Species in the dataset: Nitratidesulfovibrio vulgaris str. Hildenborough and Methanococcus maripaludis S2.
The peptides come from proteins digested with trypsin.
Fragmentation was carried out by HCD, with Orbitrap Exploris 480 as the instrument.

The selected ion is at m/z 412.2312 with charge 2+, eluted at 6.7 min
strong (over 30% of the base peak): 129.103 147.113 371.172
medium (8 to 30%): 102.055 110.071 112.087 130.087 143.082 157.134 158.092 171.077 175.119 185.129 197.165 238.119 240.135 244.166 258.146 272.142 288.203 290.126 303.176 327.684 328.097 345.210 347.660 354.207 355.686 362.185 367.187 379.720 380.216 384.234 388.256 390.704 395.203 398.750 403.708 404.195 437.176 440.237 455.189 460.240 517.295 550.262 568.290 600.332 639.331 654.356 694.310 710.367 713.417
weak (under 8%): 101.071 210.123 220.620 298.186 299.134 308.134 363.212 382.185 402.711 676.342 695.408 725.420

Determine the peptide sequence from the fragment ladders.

Precursor record: m/z 412.2312 | charge 2+ | neutral mass 822.448 Da.

y ladder, read from the C-terminal end, beginning with water plus a proton (19.018):
y1 175.119: +156.101 = R
y? 303.176: +128.057 = tentatively Q, or A + G, order unknown
y? 440.237: +137.061 = H
y? 568.290: +128.053 = Q
y? 639.331: +71.041 = A
y? 710.367: +71.036 = A
Subtract the last y ion from the whole peptide (MH+): 113.09 = L/I

Combined: LAAQH<128.057>R. These steps give only the mass of each gap. Leu and Ile weigh the same, so both are written L.

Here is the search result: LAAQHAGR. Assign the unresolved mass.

Gap 128.057 -> AG (128.059)
The whole peptide comes to 822.446 Da, against 822.448 measured.

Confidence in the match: 0.99
Peaks accounted for: 101.071 Q immonium; 110.071 H immonium; 112.087 R-NH3 immonium; 157.134 a(2)+; 158.092 y(1)-NH3+; 175.119 y(1)+; 185.129 b(2)+; 220.620 y(4)++; 303.176 y(3)+; 355.686 y(7)++; 440.237 y(4)+; 568.290 y(5)+; 639.331 y(6)+; 710.367 y(7)+